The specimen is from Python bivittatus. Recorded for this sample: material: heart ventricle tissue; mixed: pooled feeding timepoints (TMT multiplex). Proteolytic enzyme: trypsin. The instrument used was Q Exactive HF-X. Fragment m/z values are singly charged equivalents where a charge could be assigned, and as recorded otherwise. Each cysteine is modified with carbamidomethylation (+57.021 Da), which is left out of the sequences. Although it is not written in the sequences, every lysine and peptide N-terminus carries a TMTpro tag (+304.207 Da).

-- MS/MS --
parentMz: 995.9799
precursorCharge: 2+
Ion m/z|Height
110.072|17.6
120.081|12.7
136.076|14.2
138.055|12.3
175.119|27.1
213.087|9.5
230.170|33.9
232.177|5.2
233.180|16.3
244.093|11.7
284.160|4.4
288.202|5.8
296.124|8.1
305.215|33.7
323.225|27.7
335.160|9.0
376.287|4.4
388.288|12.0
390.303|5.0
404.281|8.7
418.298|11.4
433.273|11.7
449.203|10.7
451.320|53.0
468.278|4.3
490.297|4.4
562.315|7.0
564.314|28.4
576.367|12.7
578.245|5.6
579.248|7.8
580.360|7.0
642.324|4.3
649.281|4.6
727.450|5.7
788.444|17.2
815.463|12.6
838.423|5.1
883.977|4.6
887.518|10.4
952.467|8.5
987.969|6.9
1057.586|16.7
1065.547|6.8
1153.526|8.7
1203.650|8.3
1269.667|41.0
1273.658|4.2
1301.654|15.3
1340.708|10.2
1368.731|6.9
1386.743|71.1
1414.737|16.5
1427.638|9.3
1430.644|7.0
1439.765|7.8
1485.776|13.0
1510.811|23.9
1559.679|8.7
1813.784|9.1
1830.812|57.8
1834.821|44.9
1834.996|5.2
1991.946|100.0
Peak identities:
mz,ion
175.119,y1 +R
564.314,y4 +LFE
1153.526,y9
433.273,b1 +Q
562.315,b2 +E
838.423,b4 +FE
952.467,b5 +N
1065.547,b6 +L
1427.638,b9 +CSD
120.081,imm. F
305.215,cleaved tag
Peptide matches:
#1 QEFENLCSDLFER (90%)
PTMs: only the fixed ones
Formula: C80[13C]7H132N20[15N]2O29S
Monoisotopic mass: 1989.9427 Da
Explained intensity: 16%
Bond coverage: 7 of 12
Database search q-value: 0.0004
Source protein: Hypoxia up-regulated protein 1 (HYOU1, A0A9F2RAI7)
Residues: 308-320
Taxon: Python bivittatus
Observed mass: 1989.945 Da
Residues the ladder does not order: F3-E4, C7-D9, L10-E12